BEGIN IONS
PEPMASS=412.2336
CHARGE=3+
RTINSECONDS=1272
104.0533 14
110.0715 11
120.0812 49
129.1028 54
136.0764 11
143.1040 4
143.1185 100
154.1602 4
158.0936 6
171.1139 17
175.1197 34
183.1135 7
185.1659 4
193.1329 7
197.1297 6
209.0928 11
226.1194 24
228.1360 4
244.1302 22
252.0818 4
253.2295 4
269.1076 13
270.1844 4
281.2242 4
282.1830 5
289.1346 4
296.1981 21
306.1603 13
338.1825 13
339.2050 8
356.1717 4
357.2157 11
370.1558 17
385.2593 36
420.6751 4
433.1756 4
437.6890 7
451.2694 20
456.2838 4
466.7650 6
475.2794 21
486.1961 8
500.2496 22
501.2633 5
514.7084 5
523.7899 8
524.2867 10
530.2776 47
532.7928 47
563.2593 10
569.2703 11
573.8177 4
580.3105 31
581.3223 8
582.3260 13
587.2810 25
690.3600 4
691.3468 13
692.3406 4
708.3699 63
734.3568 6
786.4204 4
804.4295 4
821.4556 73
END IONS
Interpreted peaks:
175.1197,y1
338.1825,y2
451.2694,y3
580.3105,y4
708.3699,y5
821.4556,y6
475.2794,y7(2+)
532.7928,y8(2+)
582.3260,y9(2+)
171.1139,b2
158.0936,y1-17
690.3600,y5-18
691.3468,y5-17
804.4295,y6-17
466.7650,y7-17(2+)
523.7899,y8-18(2+)
573.8177,y9-17(2+)
143.1185,a2
244.1302,DK internal
357.2157,DKL internal
456.2838,VDKL internal
136.0764,immonium Y
524.2867,y8-18(2+) iso1
Candidate sequences:
1) AVDKLQELYR: firm
Modifications: none; Chemical formula: C55H91N15O17; Calculated mass: 1233.6717 Da; Intensity explained: 51%; Cleavages seen: 9 of 9; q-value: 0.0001; Protein match: succinate dehydrogenase (SAMN02745219_01469, A0A1M6FHB4); Order taken from the database: none

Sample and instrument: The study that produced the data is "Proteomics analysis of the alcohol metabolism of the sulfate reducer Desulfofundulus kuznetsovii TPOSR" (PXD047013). Species of origin: Desulfofundulus sp. TPOSR. The sample: strain: TPOSR (DSM 110707); genome: GCF_011393055.1; material: cells; treatment: lactate (20 mM) as electron donor; time: mid-exponential phase. The peptides result from digestion with trypsin. Which instrument and fragmentation? Orbitrap Exploris 480 and HCD.